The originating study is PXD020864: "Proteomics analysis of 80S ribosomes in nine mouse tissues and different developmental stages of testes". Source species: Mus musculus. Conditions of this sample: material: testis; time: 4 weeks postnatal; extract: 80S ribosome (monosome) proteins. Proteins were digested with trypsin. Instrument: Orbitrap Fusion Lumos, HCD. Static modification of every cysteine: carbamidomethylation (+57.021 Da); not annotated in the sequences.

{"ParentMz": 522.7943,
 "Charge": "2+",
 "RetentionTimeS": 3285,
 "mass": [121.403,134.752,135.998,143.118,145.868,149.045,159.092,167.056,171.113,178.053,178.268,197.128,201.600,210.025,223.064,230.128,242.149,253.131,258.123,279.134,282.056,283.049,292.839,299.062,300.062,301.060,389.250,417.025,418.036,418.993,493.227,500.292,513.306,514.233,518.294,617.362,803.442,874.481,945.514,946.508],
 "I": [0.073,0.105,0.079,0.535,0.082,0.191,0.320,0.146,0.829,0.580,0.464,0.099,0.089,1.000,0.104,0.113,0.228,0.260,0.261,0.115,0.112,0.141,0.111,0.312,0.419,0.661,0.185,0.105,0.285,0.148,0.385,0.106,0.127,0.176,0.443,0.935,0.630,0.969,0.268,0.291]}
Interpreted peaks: 389.250 [y3 +TLR], 518.294 [y4 +E], 617.362 [y5 +V], 803.442 [y6 +W], 874.481 [y7 +A], 945.514 [y8 +A], 171.113 [b2 +VA], 242.149 [b3 +A], 143.118 [a2], 230.128 [internal AW-CO], 258.123 [internal AW], 159.092 [Imm-W]
Leading candidate: VAAWVETLR
Assignment confidence: firm
Modified residues: none
Formula: C48H77N13O13
Calculated mass: 1043.5764 Da
Error: -2.2 ppm
Explained intensity: 46%
Cleavages seen: 6 of 8
Protein match: CDKN2A-interacting protein (Cdkn2aip, Q8BI72)
Species: Mus musculus
Observed mass: 1043.574 Da
Stretches of unproven order: T7-R9